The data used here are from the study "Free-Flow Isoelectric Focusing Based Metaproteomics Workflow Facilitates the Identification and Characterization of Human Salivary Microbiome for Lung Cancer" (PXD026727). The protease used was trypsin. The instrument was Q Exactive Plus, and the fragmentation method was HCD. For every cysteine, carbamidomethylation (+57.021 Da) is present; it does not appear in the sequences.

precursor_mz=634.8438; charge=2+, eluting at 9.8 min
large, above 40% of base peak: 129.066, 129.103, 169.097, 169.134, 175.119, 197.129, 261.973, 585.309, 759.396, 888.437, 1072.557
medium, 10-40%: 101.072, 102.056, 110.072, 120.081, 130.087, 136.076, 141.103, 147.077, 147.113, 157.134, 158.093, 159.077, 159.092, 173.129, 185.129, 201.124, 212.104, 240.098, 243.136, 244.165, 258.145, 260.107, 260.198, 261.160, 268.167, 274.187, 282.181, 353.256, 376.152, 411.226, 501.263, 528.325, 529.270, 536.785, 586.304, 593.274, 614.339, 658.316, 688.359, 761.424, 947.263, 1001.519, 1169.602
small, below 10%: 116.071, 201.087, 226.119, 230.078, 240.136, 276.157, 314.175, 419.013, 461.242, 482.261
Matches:
1. VPALEACPQKR (confidence 0.99)
Elemental formula: C54H93N17O16S
Monoisotopic mass: 1267.6707 Da
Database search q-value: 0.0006
Order not shown by the fragments: P8-K10
Interpreted peaks: 101.072 imm. Q, 102.056 imm. E, 158.093 y1-NH3, 169.134 a2, 175.119 y1, 197.129 b2, 268.167 b3, 282.181 internal PAL, 314.175 internal ALE, 411.226 internal PALE, 482.261 internal PALEA, 501.263 y8^2, 528.325 y4, 536.785 y9^2, 585.309 y10^2, 688.359 y5, 759.396 y6, 888.437 y7, 1001.519 y8, 1072.557 y9, 1169.602 y10